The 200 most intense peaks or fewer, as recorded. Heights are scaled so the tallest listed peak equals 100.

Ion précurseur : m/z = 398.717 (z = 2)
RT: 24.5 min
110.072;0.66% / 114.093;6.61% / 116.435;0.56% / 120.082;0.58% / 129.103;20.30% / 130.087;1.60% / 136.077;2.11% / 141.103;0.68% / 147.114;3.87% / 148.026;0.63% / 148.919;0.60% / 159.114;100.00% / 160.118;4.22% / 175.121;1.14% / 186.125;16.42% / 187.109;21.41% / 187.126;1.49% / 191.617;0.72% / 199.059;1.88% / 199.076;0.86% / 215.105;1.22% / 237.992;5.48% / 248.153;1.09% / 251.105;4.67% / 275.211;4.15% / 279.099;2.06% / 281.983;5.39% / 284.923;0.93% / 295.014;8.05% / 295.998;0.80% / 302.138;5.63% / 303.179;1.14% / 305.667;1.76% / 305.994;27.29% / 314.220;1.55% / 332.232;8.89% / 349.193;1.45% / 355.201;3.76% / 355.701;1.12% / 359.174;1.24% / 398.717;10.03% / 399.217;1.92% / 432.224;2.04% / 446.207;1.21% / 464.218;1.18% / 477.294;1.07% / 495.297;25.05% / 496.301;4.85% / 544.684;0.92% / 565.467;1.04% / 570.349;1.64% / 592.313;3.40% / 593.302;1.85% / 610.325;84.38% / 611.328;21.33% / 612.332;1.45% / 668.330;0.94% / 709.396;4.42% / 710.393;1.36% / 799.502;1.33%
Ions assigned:
* 147.114 = y1
* 275.211 = y2
* 332.232 = y3
* 495.297 = y4
* 248.153 = y4 2+
* 610.325 = y5
* 305.667 = y5 2+
* 709.396 = y6
* 355.201 = y6 2+
* 187.109 = b2
* 302.138 = b3
* 129.103 = y1-H2O
* 130.087 = y1-NH3
* 314.220 = y3-H2O
* 593.302 = y5-NH3
* 159.114 = a2
* 398.717 = precursor 2+
* 186.125 = int(GK)
* 215.105 = int(VN[Deamidated])
* 251.105 = int(N[Deamidated]Y-CO)
* 279.099 = int(N[Deamidated]Y)
* 349.193 = int(YGK)
* 464.218 = int(N[Deamidated]YGK)
* 136.077 = immonium Y
* 160.118 = a2 isotope
* 355.701 = y6 2+ isotope
* 399.217 = precursor 2+ isotope
* 496.301 = y4 isotope
* 611.328 = y5 isotope
* 612.332 = y5 2nd isotope
* 710.393 = y6 isotope
Peptide matches: {"SVN[Deamidated]YGKK": "confident"}
Formula: C35H57N9O12
Matched intensity: 82%
Bonds covered: 6 of 6
Organism: Homo sapiens

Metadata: The sample was sourced from Homo sapiens. Fragment ions were generated by HCD.